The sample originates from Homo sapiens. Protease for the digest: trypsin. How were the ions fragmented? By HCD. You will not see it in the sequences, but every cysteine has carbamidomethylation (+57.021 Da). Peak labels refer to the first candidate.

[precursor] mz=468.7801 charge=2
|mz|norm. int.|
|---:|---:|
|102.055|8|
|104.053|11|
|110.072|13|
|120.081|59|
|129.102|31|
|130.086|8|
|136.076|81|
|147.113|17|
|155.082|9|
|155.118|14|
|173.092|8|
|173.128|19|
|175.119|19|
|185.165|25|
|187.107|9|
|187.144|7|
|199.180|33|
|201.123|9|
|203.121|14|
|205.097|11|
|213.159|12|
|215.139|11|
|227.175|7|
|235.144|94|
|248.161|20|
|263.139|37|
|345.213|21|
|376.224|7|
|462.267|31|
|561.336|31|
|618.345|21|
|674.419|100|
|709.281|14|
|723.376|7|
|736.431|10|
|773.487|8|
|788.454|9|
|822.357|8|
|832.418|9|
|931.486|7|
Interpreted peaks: 175.119 y1 +R; 462.267 y4 +STV; 561.336 y5 +V; 674.419 y6 +L; 773.487 y7 +V; 263.139 b2 +YV; 376.224 b3 +L; 235.144 a2; 173.128 int(TV-CO); 185.165 int(VL-CO); 187.107 int(VS); 201.123 int(TV); 213.159 int(VL); 136.076 Y immonium
First choice: YVLVSTVR (confidence 99%)
Elemental formula: C43H73N11O12; Calculated monoisotopic mass: 935.5440 Da; Precursor error: +1.7 ppm; Matched intensity: 56%; Source protein: 3'-5' exoribonuclease HELZ2 (HELZ2, Q9BYK8); Species: Homo sapiens; Order taken from the database: S5-V7